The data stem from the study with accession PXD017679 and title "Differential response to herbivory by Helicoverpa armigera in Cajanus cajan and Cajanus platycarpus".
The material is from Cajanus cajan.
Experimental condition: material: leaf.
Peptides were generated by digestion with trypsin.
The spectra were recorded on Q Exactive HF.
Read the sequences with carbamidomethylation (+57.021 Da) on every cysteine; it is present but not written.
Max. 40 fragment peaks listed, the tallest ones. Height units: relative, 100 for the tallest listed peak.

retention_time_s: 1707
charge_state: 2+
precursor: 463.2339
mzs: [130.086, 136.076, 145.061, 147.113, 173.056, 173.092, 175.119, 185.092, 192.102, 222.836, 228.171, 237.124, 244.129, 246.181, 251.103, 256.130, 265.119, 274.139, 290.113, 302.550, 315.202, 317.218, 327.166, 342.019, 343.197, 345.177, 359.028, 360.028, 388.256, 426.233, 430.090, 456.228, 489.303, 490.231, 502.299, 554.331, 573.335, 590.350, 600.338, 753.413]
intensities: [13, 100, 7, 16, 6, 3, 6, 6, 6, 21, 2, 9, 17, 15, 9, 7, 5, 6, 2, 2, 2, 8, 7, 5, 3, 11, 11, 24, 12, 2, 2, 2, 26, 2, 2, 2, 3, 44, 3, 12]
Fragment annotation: 147.113 (y1); 246.181 (y2); 317.218 (y3); 388.256 (y4); 489.303 (y5); 590.350 (y6); 753.413 (y7); 173.056 (b2); 130.086 (y1-NH3); 228.171 (y2-H2O); 145.061 (a2); 173.092 (internal TA); 237.124 (internal YT-CO); 244.129 (internal TAA); 256.130 (internal TTA-H2O); 265.119 (internal YT); 274.139 (internal TTA); 343.197 (internal TAAV); 345.177 (internal TTAA); 136.076 (immonium Y)
First choice: GDYTTAAVK - 99%
Molecular formula: C40H64N10O15; Share of listed intensity explained: 73%; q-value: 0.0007; From protein: Uridine 5'-monophosphate synthase (KK1_034380, A0A151RNP9); Location: 375-383; Neutral mass: 924.453 Da; Order taken from the database: G1-D2